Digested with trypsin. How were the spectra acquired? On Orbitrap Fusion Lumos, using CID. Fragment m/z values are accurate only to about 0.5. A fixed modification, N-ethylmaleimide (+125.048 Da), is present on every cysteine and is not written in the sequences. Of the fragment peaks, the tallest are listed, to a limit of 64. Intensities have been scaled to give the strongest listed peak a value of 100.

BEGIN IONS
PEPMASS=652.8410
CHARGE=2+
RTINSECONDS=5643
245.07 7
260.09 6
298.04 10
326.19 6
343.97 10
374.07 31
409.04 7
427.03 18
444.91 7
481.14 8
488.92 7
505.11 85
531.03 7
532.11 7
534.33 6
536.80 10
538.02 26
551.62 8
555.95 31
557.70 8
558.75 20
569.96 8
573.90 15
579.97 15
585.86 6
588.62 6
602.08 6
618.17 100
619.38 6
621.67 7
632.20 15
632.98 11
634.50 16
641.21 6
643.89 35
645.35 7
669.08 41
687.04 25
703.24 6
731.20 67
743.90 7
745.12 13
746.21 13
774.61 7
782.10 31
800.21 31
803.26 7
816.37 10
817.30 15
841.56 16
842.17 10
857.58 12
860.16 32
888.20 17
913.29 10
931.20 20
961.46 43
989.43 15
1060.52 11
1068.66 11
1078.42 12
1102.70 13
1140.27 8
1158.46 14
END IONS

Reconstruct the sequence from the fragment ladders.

The precursor appears at m/z 652.8410 with charge 2+; its neutral mass is 1303.667 Da.

y series, read from the C-terminus, starting from water plus a proton (19.018):
y2 260.09: +241.07 = a gap consistent with K/Q + L/I
y3 374.07: +113.98 = N
y4 505.11: +131.04 = M
y5 618.17: +113.06 = L/I
y6 731.20: +113.03 = L/I
y7 860.16: +128.96 = E
y8 961.46: +101.30 = T
y9 1060.52: +99.06 = V
Gap between the last y ion and the whole peptide (MH+): 244.15 = a gap consistent with D + E, or F + P, or L/I + M, or M(+15.99) + P

b ions read from the N-terminal end; the starting point is a proton (1.007):
b2 245.07: +244.06 = a gap consistent with D + E, or F + P, or L/I + M, or M(+15.99) + P
b3 343.97: +98.90 = V
b4 444.91: +100.94 = T
b5 573.90: +128.99 = E
b6 687.04: +113.14 = L/I
b7 800.21: +113.17 = L/I
b8 931.20: +130.99 = M
b10 1158.46: +227.26 = a gap consistent with A + R, or K/Q + V, or L/I + N
From the final b ion to the whole peptide (MH+ minus water): 128.20 = K/Q

From b 1158.46, y 260.09 and the neutral mass: 112.87 = L/I

Partial sequence: {244.06}VTELLMNL(K/Q). Mass does not tell L from I, so L stands for either.

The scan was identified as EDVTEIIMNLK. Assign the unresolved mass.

244.06 Da is ED, whose residues add up to 244.070.
The whole peptide comes to 1303.669 Da, against 1303.667 measured.

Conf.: 0.99
Assigned peaks:
mz,ion
245.07,b2+
260.09,y2+
343.97,b3+
374.07,y3+
427.03,b4-H2O+
444.91,b4+
481.14,y8++
505.11,y4+
555.95,b5-H2O+
573.90,b5+
618.17,y5+
643.89,precursor-H2O++
669.08,b6-H2O+
687.04,b6+
731.20,y6+
800.21,b7+
860.16,y7+
913.29,b8-H2O+
931.20,b8+
961.46,y8+
1060.52,y9+
1140.27,b10-H2O+
1158.46,b10+